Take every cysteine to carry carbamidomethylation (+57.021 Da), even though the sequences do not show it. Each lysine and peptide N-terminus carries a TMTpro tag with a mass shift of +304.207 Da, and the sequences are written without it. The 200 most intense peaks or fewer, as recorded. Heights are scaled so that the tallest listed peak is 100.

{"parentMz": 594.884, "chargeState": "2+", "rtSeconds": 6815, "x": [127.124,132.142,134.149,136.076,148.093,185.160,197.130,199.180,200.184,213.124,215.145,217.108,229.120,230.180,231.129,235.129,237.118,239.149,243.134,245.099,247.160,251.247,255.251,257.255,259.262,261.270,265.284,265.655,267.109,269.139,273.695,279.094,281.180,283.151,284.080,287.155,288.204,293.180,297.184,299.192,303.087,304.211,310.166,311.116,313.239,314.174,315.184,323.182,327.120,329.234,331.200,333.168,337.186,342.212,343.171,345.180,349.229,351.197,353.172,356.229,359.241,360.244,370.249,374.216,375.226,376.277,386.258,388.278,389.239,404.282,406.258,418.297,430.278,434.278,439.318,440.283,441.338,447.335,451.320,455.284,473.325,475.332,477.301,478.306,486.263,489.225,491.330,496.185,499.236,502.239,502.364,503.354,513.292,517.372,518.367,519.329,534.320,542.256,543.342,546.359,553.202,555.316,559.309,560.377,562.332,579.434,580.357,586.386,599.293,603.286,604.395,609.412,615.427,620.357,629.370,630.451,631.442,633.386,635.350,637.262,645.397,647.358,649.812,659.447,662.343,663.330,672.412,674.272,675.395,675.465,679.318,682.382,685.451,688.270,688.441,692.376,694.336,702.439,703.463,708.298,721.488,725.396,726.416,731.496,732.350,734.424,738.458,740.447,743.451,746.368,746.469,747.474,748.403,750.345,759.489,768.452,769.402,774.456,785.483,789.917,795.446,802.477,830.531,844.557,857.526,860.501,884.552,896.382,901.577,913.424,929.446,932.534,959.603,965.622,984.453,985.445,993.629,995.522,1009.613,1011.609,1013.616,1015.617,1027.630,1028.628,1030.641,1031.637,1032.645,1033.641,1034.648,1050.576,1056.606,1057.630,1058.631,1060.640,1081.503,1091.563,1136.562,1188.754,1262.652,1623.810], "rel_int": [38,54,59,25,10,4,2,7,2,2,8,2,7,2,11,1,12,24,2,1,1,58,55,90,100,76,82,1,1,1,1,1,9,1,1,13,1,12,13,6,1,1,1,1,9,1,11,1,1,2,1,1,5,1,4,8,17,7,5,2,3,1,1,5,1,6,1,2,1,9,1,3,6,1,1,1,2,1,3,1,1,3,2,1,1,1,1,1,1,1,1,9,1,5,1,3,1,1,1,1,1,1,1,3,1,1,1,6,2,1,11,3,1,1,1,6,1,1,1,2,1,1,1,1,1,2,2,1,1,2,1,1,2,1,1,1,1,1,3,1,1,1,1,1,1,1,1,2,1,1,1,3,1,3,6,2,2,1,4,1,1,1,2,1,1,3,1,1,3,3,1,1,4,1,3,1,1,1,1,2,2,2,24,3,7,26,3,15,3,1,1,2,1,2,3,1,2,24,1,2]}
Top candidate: VLLEAAIR
Confidence: 0.90
Chemical formula: C48[13C]7H98N12[15N]2O14 | Matched intensity: 17% | Bond coverage: 6 of 7 | Neutral mass: 1187.753 Da
Identified fragments: 127.124 [tag reporter] | 132.142 [tag reporter] | 134.149 [tag reporter] | 288.204 [y(2)] | 342.212 [y(3)-17] | 359.241 [y(3)] | 360.244 [y(3) M+1] | 404.282 [b(1)] | 430.278 [y(4)] | 517.372 [b(2)] | 559.309 [y(5)] | 630.451 [b(3)] | 672.412 [y(6)] | 731.496 [a(4)] | 759.489 [b(4)] | 768.452 [y(7)-17] | 785.483 [y(7)] | 830.531 [b(5)] | 901.577 [b(6)]

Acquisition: Material from Cricetulus griseus was analysed. Sample details: run type: fraction series; strain: CHO-K1 GS; material: cells; extract: tryptic peptides, high pH reversed-phase fraction; fraction: fraction 3. The proteins were cleaved with trypsin. Measured on timsTOF Pro.